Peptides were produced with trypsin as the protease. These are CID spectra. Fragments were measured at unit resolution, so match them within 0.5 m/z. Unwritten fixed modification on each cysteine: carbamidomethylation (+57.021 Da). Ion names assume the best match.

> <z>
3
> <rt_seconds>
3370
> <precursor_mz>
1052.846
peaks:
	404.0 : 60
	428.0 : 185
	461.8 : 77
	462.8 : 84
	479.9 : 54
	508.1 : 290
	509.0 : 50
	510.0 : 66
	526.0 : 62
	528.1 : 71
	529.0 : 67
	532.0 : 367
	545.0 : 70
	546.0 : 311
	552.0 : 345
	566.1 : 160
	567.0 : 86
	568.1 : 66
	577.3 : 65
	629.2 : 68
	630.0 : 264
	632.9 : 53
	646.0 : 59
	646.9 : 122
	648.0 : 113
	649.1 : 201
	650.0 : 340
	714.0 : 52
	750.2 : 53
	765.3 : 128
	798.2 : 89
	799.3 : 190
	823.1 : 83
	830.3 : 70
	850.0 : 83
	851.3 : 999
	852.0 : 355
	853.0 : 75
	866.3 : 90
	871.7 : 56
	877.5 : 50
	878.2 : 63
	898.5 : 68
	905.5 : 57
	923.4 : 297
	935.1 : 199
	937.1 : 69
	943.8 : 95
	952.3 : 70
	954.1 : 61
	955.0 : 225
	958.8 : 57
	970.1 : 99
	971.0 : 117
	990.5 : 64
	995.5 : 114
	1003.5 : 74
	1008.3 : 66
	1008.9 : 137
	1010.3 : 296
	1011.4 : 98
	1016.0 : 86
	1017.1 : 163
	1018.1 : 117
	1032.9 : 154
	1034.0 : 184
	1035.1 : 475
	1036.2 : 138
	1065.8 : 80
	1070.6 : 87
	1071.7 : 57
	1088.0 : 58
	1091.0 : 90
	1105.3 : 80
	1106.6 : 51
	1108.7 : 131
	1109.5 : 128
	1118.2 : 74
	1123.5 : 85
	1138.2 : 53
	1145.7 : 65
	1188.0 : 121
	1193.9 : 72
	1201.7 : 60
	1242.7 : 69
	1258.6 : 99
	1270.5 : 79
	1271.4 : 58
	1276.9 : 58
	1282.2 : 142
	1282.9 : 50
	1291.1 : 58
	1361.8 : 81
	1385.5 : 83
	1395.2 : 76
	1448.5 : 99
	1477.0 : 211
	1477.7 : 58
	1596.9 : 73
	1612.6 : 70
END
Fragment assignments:
462.8: y4
577.3: y6
765.3: y8
866.3: y9
923.4: y10
1010.3: y11
1123.5: y12
1270.5: y13
1385.5: y14
1612.6: y16
1070.6: y21^2+
1361.8: y27^2+
532.0: b5
1258.6: b12
630.0: b12^2+
943.8: b18^2+
1448.5: b29^2+
1105.3: y12-H2O
1017.1: b10 or b19^2+
1011.4: y11 isotope
1271.4: y13 isotope
First choice: ISPHPVSGQNLQSAQNLDFLSGTSTGGSNSR
Match probability: 0.99
Modified residues: none
Explained intensity: 22%
Bond coverage: 15 of 30
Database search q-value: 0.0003
Precursor neutral mass: 3155.516 Da
Order not shown by the fragments: I1-H4, V6-N10, L11-Q12, S13-Q15, N16-L17, S24-T25, S28-N29, S30-R31